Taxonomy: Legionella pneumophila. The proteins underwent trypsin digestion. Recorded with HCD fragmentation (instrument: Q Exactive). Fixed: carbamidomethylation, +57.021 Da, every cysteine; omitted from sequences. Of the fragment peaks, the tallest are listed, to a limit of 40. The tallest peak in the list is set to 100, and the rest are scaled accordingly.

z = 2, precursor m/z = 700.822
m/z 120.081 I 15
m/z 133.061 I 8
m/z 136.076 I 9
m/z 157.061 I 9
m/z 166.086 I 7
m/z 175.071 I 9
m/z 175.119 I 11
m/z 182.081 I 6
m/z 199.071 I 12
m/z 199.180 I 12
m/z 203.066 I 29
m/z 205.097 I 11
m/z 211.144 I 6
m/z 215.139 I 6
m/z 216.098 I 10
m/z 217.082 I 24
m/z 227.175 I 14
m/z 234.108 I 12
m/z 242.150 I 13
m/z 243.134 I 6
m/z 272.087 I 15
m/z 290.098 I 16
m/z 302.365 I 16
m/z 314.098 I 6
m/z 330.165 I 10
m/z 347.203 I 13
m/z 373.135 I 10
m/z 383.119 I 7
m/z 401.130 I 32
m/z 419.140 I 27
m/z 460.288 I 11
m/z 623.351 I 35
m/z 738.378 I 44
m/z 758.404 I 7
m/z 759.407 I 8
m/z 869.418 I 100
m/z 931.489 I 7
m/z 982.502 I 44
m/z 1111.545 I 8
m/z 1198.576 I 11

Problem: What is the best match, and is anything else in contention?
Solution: SDSEIMDYLTAR - high, 99%

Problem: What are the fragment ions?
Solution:
- y7+, 869.418
- y8+, 982.502
- y6+, 738.378
- y5+, 623.351
- b4-H2O+, 401.130
- b2+, 203.066
- b4+, 419.140
- SE internal, 217.082
- b3+, 290.098
- b3-H2O+, 272.087
- y3+, 347.203
- SE-H2O internal, 199.071
- y1+, 175.119
- y10+, 1198.576
- y4+, 460.288
- SEI internal, 330.165
- Y immonium, 136.076
- a2+, 175.071
- y9+, 1111.545
- LT internal, 215.139
- EI internal, 243.134

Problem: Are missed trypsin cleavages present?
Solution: No missed sites.